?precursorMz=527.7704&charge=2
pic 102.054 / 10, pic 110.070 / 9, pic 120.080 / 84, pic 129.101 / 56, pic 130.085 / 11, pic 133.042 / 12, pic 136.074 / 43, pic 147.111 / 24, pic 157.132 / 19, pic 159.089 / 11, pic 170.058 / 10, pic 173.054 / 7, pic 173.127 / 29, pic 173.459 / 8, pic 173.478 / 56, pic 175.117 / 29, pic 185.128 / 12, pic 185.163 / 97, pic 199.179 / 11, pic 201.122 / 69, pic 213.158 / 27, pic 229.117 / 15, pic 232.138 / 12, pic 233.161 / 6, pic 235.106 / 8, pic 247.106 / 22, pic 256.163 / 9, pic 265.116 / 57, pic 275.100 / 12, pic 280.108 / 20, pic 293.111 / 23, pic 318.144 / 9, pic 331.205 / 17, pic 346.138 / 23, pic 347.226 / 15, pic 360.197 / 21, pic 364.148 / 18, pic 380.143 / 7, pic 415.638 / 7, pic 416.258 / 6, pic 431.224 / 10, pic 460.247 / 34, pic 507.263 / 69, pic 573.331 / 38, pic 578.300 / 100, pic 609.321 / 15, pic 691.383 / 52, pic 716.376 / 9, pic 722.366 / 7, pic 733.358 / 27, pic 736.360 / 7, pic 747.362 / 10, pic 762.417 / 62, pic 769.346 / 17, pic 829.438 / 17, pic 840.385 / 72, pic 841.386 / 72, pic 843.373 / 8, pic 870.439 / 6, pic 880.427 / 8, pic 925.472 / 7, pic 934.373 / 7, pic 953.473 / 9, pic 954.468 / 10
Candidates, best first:
  EYALAFGQR | 99%
Molecular formula: C48H71N13O14 | Precursor error: +1.8 ppm | Intensity explained: 38% | Protein: Peroxisomal multifunctional enzyme type 2 (ROHU_019218, A0A498NEL9) | Location: 24-32 | Organism: Labeo rohita | Neutral mass: 1053.526 Da | Residues whose order the peaks leave open: G7-Q8
Assigned peaks: y5 (578.30), imm(F) (120.08), y4 (507.26), y7 (762.42), a2 (265.12), y6 (691.38), imm(Y) (136.07), y1 (175.12), b3-H2O (346.14), b2 (293.11), y3 (360.20), b3 (364.15), b2-H2O (275.10), a1 (102.05), internal ALA (256.16), y8 (925.47)

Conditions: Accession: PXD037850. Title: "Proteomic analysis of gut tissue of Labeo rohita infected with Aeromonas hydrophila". The sample originates from Labeo rohita. Sample conditions: material: intestine tissue; treatment: vehicle (PBS injection); time: 48 hours post infection. The peptides result from digestion with trypsin. Instrument: Orbitrap Fusion; fragmentation: HCD.